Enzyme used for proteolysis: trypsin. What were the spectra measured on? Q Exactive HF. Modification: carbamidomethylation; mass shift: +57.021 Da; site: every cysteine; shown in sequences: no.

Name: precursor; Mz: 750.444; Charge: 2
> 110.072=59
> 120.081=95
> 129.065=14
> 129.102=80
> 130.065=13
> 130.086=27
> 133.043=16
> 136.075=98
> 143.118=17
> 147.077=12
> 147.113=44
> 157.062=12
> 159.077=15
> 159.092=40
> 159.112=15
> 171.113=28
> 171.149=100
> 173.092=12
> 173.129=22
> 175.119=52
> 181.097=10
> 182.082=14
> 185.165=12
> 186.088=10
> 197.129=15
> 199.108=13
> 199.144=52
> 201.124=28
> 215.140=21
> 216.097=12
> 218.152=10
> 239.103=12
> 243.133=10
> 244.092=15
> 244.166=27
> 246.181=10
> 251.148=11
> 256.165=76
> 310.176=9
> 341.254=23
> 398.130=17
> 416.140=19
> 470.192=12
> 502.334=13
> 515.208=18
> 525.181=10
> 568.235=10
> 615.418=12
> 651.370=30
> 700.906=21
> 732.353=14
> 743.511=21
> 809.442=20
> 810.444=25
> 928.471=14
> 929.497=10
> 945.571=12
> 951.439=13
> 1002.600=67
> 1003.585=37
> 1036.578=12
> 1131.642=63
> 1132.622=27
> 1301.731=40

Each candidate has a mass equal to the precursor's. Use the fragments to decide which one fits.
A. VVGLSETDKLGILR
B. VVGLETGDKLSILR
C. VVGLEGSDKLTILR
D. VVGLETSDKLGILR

Selected: C, VVGLEGSDKLTILR. Series b and y, matched ions: 8 for A, 8 for B, 12 for C and 9 for D.

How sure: 0.99
Peak assignments: 171.15 a2, 175.12 y1, 199.14 b2, 256.17 b3, 502.33 y4, 615.42 y5, 651.37 y12++, 700.91 y13++, 743.51 y6, 945.57 y8, 1002.60 y9, 1131.64 y10, 1301.73 y12